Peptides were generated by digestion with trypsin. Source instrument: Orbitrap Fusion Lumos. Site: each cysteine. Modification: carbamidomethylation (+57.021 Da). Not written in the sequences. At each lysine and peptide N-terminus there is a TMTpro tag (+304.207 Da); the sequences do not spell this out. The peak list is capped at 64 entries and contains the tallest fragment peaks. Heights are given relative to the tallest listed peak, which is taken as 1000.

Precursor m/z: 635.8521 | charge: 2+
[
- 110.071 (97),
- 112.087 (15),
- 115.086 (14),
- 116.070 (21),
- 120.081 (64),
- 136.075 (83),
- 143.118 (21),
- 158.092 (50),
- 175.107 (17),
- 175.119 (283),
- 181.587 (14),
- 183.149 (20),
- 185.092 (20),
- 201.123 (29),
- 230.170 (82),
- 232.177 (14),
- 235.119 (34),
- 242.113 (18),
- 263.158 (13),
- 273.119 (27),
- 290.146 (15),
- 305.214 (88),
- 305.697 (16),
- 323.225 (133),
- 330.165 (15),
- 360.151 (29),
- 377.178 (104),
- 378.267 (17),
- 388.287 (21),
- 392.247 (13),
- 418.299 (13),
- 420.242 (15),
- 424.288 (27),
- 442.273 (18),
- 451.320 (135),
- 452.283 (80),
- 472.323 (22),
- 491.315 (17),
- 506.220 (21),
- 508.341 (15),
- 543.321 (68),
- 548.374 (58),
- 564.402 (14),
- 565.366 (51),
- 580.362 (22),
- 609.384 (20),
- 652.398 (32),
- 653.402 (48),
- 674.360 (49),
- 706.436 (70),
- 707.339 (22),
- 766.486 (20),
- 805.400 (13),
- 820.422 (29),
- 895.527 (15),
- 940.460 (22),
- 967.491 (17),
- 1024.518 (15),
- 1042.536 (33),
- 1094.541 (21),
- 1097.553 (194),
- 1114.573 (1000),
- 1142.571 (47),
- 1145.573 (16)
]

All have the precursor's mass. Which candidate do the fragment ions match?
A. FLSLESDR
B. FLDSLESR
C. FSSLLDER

A
Matched b and y ions by option: 7 for A, 3 for B and 2 for C.

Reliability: 99%
Identified fragments: 112.087 -> immonium R-NH3 | 120.081 -> immonium F | 158.092 -> y1-NH3 | 175.119 -> y1 | 273.119 -> y2-NH3 | 290.146 -> y2 | 305.214 -> tag ion | 330.165 -> internal-SLE | 360.151 -> y3-NH3 | 377.178 -> y3 | 424.288 -> a1 | 452.283 -> b1 | 506.220 -> y4 | 565.366 -> b2 | 652.398 -> b3